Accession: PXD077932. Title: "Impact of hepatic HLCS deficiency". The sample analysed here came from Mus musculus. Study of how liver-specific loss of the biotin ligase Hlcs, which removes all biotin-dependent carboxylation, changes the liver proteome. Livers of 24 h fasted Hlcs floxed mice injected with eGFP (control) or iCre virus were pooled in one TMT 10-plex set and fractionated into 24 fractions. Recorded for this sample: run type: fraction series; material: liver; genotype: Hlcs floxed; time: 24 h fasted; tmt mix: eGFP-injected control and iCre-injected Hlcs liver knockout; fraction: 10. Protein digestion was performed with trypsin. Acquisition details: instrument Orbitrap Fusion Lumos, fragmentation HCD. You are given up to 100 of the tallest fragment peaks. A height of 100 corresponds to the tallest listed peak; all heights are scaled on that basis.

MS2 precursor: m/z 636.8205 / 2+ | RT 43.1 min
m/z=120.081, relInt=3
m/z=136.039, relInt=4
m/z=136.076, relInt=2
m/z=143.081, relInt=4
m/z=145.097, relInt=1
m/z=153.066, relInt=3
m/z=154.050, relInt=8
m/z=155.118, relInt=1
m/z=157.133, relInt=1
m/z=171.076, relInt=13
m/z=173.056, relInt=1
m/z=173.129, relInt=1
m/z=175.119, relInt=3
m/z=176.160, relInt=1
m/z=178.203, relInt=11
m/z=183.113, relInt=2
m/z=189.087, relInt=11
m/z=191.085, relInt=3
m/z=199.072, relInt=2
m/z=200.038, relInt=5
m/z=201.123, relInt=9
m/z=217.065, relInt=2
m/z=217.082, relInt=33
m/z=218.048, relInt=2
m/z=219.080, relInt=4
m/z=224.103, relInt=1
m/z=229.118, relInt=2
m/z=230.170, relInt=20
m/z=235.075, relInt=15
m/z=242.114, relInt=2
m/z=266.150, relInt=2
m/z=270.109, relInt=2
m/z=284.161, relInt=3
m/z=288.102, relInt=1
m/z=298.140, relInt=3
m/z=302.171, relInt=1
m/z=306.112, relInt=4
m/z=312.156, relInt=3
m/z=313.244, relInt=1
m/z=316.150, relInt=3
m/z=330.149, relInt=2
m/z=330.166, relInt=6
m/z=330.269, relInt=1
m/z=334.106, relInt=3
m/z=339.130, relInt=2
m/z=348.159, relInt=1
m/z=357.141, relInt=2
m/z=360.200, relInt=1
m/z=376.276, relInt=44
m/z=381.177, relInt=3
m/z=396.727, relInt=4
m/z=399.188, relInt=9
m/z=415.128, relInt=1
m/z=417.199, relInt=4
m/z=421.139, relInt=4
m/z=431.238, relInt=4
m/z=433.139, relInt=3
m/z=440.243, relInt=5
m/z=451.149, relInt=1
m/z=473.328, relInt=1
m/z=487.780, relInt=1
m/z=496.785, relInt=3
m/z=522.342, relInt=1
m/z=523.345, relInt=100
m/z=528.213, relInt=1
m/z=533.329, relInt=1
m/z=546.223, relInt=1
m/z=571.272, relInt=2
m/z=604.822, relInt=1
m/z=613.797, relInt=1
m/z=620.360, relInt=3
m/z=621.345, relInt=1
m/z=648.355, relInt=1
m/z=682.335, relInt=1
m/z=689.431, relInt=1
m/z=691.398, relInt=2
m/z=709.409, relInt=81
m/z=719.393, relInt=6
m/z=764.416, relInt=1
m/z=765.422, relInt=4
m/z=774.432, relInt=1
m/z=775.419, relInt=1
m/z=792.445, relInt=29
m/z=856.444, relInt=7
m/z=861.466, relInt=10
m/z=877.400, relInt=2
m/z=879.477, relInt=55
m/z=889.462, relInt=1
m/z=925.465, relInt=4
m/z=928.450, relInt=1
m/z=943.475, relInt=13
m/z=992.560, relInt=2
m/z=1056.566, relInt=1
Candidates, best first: {"TDISM[Oxidation]ADFK[TMT6plex]": "99%"}
Elemental formula: C52[13C]4H90N11[15N]O19S | Calculated monoisotopic mass: 1271.6270 Da | Precursor error: -0.5 ppm | Intensity explained: 78%
Identified fragments:
immonium F 120.081
IS-CO internal 173.129
IS-H2O internal 183.113
a_2+ 189.087
M[Oxidation]A-CO internal 191.085
b_2-H2O+ 199.072
IS internal 201.123
SM[Oxidation]-H2O internal 217.065
b_2+ 217.082
M[Oxidation]A internal 219.080
DI internal 229.118
cleaved tag 230.170
SM[Oxidation] internal 235.075
SM[Oxidation]A-H2O internal 288.102
DIS-H2O internal 298.140
a_3+ 302.171
SM[Oxidation]A internal 306.112
b_3-H2O+ 312.156
DIS internal 316.150
ISM[Oxidation]-H2O internal 330.149
b_3+ 330.166
M[Oxidation]AD internal 334.106
ISM[Oxidation] internal 348.159
y_1+ 376.276
b_4-H2O+ 399.188
b_4+ 417.199
SM[Oxidation]AD internal 421.139
y_2+ 523.345
b_5-H2O+ 546.223
b_6-CH4SO+ 571.272
precursor-CH4SO++ 604.822
y_3-H2O+ 620.360
y_3-NH3+ 621.345
y_4-H2O+ 691.398
y_4+ 709.409
y_5-CH4SO+ 792.445
y_5+ 856.444
y_6-CH4SO+ 879.477
y_6-H2O+ 925.465
y_6+ 943.475
y_7-CH4SO+ 992.560
y_7+ 1056.566